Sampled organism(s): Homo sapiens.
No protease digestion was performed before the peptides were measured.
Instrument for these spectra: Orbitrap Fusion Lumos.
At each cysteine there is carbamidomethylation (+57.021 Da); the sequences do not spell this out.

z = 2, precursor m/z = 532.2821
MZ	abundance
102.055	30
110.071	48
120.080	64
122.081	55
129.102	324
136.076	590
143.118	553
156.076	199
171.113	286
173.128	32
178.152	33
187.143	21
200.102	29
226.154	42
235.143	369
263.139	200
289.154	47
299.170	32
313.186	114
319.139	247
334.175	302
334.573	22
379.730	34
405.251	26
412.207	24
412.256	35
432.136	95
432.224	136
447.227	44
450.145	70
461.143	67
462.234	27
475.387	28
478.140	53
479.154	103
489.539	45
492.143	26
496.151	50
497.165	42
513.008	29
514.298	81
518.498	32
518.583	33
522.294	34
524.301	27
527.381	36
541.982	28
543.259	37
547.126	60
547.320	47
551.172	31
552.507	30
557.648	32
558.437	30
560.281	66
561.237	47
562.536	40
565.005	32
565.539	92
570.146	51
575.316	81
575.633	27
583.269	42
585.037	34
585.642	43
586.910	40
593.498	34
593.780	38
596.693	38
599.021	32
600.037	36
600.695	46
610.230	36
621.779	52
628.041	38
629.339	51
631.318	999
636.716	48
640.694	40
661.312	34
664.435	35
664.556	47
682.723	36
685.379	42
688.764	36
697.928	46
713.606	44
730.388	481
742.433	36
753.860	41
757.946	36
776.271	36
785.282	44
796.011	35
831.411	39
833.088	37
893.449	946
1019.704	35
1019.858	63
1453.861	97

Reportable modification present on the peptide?
No.

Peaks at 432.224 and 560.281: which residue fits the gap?
The interval measures 128.057 and matches glutamine (Q), residue mass 128.059.

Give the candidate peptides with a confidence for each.
AVYVAQLYH [0.99]

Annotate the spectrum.
156.08 is y1 +H, 319.14 is y2 +Y, 432.22 is y3 +L, 560.28 is y4 +Q, 631.32 is y5 +A, 730.39 is y6 +V, 893.45 is y7 +Y, 447.23 is y7++, 171.11 is b2 +AV, 334.18 is b3 +Y, 543.26 is y4-NH3, 143.12 is a2, 200.10 is internal AQ, 235.14 is internal VY-CO, 263.14 is internal VY, 299.17 is internal VAQ, 313.19 is internal AQL, 412.26 is internal VAQL, 462.23 is internal YVAQ, 110.07 is immonium H, 136.08 is immonium Y

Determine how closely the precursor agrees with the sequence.
Error in ppm: -0.2 (calculated m/z 532.2822).

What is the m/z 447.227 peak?
m/z 447.227, ion y7++, the last 7 residues (YVAQLYH), charge 2+.